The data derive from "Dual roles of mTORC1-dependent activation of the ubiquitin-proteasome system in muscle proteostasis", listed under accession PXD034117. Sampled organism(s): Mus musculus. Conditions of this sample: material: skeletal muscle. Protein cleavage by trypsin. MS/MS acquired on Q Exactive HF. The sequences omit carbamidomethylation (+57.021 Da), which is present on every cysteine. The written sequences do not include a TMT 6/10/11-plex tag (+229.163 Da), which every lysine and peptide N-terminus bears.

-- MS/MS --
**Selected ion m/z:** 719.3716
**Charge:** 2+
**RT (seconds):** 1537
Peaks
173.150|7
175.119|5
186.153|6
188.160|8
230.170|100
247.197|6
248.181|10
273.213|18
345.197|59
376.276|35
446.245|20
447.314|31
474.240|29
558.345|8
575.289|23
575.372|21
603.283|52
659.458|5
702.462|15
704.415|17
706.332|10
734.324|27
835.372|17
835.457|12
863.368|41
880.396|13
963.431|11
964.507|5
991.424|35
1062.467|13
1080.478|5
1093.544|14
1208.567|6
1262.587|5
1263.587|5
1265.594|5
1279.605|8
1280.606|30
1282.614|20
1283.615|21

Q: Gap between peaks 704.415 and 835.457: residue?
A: The gap is 131.042, which matches methionine (M), residue mass 131.040.

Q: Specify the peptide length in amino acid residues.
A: Peptide length = 8 residues.

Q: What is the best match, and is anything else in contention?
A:
1. DEEMEQAK (confidence 0.99)

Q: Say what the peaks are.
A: 230.170: intact tag, 345.197: b1+, 376.276: y1+, 446.245: a2+, 447.314: y2+, 474.240: b2+, 558.345: y3-NH3+, 575.289: a3+, 575.372: y3+, 603.283: b3+, 704.415: y4+, 706.332: a4+, 734.324: b4+, 835.372: a5+, 835.457: y5+, 863.368: b5+, 963.431: a6+, 964.507: y6+, 991.424: b6+, 1062.467: b7+, 1093.544: y7+

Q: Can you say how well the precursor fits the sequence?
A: That is an error of +4.4 ppm, since the calculated m/z is 719.3684.